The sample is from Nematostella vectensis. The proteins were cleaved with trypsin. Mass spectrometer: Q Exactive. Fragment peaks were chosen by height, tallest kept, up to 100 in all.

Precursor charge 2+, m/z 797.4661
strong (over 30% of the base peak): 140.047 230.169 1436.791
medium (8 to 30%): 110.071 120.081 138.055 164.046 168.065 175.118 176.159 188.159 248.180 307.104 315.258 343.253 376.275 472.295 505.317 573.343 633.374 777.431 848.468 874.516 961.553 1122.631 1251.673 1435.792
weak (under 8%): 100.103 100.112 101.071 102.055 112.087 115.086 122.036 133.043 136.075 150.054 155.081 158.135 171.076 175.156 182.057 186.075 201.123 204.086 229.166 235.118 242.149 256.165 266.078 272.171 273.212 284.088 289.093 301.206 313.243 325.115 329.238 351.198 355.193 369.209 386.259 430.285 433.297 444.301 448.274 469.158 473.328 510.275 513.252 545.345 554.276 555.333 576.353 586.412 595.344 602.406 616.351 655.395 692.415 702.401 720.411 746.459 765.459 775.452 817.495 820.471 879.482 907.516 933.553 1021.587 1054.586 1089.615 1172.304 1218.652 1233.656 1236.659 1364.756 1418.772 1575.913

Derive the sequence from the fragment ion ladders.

A neutral mass of 1592.918 Da follows from the precursor at m/z 797.4661 with charge 2+.

The y ladder begins at 19.018 (water plus a proton) and is read from the C-terminus:
y1 376.275: +357.257 = K(+229.16)
y2 505.317: +129.042 = E
y3 633.374: +128.057 = Q
y4 746.459: +113.085 = L/I
y5 817.495: +71.036 = A
y6 874.516: +57.021 = G
y7 1021.587: +147.071 = F
y8 1122.631: +101.044 = T
y9 1251.673: +129.042 = E
From the final y ion to the whole peptide (MH+): 342.25 = L/I with the terminal +229.16

We read the b series from the N-terminus, starting from a proton (1.007):
b1 343.253: +342.246 = L/I with the terminal +229.16
b2 472.295: +129.042 = E
b3 573.343: +101.048 = T
b4 720.411: +147.068 = F
b5 777.431: +57.020 = G
b6 848.468: +71.037 = A
b7 961.553: +113.085 = L/I
b8 1089.615: +128.062 = Q
b9 1218.652: +129.037 = E
Mass difference, last b ion to MH+ minus H2O: 357.26 = K(+229.16)

The matched sequence, [+229.1629]-IETFGAIQEK[+229.1629], has a theoretical mass of 1592.918 Da. These steps cannot tell L from I.

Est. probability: 0.99
Ions assigned: Q immonium = 101.071; E immonium = 102.055; F immonium = 120.081; cleaved tag = 230.169; int GAI = 242.149; a1 = 315.258; b1 = 343.253; y1 = 376.275; a2 = 444.301; b2 = 472.295; y2 = 505.317; a3 = 545.345; b3-H2O = 555.333; b3 = 573.343; y3-NH3 = 616.351; y3 = 633.374; a4 = 692.415; b4-H2O = 702.401; b4 = 720.411; y4 = 746.459; b5 = 777.431; y5 = 817.495; a6 = 820.471; b6 = 848.468; y6 = 874.516; a7 = 933.553; b7 = 961.553; y7 = 1021.587; b8 = 1089.615; y8 = 1122.631; b9 = 1218.652; y9-H2O = 1233.656; y9 = 1251.673